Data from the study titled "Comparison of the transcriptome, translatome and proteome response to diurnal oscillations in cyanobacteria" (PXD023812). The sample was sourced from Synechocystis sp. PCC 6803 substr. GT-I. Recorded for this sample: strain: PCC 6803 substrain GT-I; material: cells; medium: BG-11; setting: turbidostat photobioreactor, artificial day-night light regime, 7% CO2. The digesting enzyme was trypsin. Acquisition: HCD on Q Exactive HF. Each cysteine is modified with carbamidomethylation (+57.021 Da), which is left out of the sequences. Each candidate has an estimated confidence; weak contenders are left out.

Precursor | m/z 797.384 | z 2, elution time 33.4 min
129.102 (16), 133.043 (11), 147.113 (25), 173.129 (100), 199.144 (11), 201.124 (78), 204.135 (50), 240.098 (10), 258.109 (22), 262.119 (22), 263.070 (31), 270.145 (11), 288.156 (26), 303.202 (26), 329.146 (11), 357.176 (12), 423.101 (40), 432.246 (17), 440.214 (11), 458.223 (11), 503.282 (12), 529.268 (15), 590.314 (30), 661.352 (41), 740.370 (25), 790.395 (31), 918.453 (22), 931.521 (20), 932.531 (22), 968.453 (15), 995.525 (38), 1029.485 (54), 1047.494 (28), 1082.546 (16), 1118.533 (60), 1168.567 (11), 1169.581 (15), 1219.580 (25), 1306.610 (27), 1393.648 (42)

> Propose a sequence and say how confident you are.
1. SLSSTAT[Formyl]QEASAEVGK, probability 90%

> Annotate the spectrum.
129.102 [y1-18] | 147.113 [y1] | 173.129 [a2] | 201.124 [b2] | 204.135 [y2] | 240.098 [int T[Formyl]Q-18] | 258.109 [int T[Formyl]Q] | 270.145 [b3-18] | 288.156 [b3] | 303.202 [y3] | 329.146 [int AT[Formyl]Q] | 357.176 [b4-18] | 432.246 [y4] | 458.223 [b5-18] | 503.282 [y5] | 590.314 [y6] | 661.352 [y7] | 790.395 [y8] | 918.453 [y9] | 1029.485 [y10-18] | 1047.494 [y10] | 1118.533 [y11] | 1219.580 [y12] | 1306.610 [y13] | 1393.648 [y14]

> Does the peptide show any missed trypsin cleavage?
No, none.

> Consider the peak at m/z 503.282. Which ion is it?
m/z 503.282 is identified as y5, representing the last 5 residues (AEVGK), charge 1+.

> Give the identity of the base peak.
The m/z 173.129 peak is a2, meaning the first 2 residues (SL), charge 1+, minus CO.

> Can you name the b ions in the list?
b2 and b3.